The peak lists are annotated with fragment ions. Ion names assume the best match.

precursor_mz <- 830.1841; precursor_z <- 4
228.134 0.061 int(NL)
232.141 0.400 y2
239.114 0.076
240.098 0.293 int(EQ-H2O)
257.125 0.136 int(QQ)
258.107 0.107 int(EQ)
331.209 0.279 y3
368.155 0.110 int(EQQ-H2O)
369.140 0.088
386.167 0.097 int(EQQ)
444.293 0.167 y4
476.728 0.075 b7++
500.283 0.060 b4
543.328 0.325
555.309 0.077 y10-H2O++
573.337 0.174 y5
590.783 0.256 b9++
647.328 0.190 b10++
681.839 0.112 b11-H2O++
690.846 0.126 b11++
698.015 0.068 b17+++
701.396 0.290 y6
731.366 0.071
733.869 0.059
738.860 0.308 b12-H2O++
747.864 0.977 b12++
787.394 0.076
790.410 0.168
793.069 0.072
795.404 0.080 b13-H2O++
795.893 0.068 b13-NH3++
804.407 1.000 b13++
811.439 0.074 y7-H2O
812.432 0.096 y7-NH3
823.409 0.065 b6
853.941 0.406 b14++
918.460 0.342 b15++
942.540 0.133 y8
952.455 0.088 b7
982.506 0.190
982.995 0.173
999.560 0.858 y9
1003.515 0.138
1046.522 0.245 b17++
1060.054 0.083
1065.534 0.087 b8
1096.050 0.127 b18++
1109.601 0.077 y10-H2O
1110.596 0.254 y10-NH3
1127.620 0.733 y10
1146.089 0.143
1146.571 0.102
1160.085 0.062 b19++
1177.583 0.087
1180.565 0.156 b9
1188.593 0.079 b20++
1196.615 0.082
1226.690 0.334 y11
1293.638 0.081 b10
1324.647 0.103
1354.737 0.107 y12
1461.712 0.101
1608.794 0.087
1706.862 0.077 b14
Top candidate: TRIEEH(+57.02)ELDLSNLVEQQVQGIQQEIVGR
Confidence in the match: about even
Other possibilities: TRIEE(+57.02)HELDLSNLVEQQVQGIQQEIVGR - less likely

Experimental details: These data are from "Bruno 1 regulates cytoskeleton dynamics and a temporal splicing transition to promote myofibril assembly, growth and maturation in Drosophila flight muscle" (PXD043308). Sample origin: Drosophila melanogaster. Conditions of this sample: material: flight muscle. Proteolytic enzyme: trypsin. Setup: Q Exactive HF, HCD.